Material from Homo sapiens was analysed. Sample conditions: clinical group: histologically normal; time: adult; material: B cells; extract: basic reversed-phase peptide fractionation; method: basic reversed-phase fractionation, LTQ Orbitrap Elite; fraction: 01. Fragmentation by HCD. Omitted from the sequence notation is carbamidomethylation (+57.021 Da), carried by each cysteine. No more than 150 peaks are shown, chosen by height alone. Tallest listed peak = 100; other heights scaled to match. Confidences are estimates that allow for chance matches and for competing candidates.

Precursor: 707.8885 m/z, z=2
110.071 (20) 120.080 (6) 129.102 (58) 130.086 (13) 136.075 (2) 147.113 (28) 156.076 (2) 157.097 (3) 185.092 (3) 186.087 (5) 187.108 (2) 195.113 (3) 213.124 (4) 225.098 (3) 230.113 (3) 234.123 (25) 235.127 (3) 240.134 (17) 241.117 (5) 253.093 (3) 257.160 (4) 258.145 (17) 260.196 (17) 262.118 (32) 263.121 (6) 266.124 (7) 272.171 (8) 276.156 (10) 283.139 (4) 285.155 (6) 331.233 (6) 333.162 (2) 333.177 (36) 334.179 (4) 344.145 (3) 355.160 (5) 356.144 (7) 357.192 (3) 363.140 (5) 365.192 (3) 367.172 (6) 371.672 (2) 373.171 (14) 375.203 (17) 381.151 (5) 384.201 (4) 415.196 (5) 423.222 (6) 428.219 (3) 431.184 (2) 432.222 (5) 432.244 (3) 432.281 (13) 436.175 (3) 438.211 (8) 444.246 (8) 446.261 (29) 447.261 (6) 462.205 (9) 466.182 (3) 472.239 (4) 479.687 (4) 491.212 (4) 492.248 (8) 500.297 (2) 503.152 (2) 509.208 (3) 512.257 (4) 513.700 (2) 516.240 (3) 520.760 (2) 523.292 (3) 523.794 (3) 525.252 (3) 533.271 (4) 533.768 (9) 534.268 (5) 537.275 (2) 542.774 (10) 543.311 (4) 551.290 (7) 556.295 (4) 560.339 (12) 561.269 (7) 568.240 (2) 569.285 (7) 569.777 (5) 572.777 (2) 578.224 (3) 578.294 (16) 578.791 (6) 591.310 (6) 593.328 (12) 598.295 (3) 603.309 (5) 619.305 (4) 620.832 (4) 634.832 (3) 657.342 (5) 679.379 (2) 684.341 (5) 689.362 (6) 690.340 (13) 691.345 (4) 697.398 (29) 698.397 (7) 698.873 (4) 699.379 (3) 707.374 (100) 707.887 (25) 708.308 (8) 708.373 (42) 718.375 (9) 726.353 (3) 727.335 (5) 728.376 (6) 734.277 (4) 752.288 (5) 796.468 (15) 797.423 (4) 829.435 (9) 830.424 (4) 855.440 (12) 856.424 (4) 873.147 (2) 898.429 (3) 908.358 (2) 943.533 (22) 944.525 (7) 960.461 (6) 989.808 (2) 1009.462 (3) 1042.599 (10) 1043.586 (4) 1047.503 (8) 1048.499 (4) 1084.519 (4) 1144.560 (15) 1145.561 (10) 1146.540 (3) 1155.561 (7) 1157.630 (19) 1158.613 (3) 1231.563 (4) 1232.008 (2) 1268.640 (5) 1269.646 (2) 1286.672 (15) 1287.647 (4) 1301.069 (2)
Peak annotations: 147.113 is y1 +K; 260.196 is y2 +I; 331.233 is y3 +A; 432.281 is y4 +T; 560.339 is y5 +Q; 697.398 is y6 +H; 796.468 is y7 +V; 943.533 is y8 +F; 1042.599 is y9 +V; 1157.630 is y10 +D; 1286.672 is y11 +E; 258.145 is b2 +KE; 373.171 is b3 +D; 472.239 is b4 +V; 619.305 is b5 +F; 718.375 is b6 +V; 855.440 is b7 +H; 428.219 is b7^2+; 492.248 is b8^2+ +Q; 542.774 is b9^2+ +T; 578.294 is b10^2+ +A; 634.832 is b11^2+ +I; 129.102 is y1-H2O; 130.086 is y1-NH3; 543.311 is y5-NH3; 679.379 is y6-H2O; 240.134 is b2-H2O; 241.117 is b2-NH3; 355.160 is b3-H2O; 356.144 is b3-NH3; 533.768 is b9-H2O^2+; 569.285 is b10-H2O^2+; 569.777 is b10-NH3^2+; 444.246 is a4; 591.310 is a5; 707.887 is precursor^2+; 230.113 is int QT; 266.124 is int HQ; 344.145 is int EDV; 365.192 is int VHQ; 367.172 is int HQT; 384.201 is int FVH; 438.211 is int HQTA; 491.212 is int EDVF; 512.257 is int FVHQ; 110.071 is imm. H; 120.080 is imm. F; 534.268 is b9-H2O^2+ 13C; 578.791 is b10^2+ 13C; 698.397 is y6 13C
Candidates: {"KEDVFVHQTAIK": "99%"}
Molecular formula: C64H103N17O19
Calculated mass: 1413.7616 Da
Precursor error: +0.6 ppm
Bond coverage: 11 of 11
Neutral mass: 1413.762 Da
Stretches of unproven order: none